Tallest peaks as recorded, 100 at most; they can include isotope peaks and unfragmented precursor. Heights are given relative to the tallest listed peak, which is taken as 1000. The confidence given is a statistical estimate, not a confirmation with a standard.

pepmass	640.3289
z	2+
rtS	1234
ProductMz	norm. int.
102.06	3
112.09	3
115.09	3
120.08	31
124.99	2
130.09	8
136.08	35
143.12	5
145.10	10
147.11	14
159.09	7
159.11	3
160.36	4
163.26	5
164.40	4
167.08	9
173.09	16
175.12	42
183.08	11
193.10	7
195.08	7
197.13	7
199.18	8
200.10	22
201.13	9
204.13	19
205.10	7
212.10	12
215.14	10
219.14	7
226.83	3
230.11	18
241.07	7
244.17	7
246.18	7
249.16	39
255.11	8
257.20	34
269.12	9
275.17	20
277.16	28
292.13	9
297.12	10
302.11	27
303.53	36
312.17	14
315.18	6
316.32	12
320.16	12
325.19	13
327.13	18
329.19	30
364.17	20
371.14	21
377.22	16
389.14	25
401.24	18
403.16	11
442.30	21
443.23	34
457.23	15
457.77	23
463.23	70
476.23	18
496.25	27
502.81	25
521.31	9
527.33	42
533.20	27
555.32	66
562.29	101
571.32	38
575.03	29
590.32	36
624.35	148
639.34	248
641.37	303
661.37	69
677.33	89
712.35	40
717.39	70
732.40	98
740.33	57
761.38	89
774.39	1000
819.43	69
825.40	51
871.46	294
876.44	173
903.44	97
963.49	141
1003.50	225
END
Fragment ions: 175.12 y1 | 329.19 y3 | 443.23 y4 | 677.33 y6 | 774.39 y7 | 1003.50 y9 | 277.16 b2 | 312.17 y3-NH3 | 249.16 a2 | 212.10 NP internal | 230.11 TQ internal | 269.12 NPG internal | 112.09 imm R-NH3 | 120.08 imm F | 136.08 imm Y
Candidates, best first:
1. LYTQPSFNPGR, probability 85%
Formula: C58H86N16O17
Backbone bonds with an ion: 6 of 10
Source protein: SET domain-containing protein (CHLRE_16g664000v5, A0A2K3CTQ7)
Taxon: Chlamydomonas reinhardtii
Precursor neutral mass: 1278.643 Da
Residues the ladder does not order: L1-Y2, T3-Q4, S6-F7, P9-G10

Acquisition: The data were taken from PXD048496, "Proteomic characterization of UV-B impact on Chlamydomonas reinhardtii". The sample was taken from Chlamydomonas reinhardtii. Digestion protease: trypsin. Mass spectrometer: Q Exactive HF.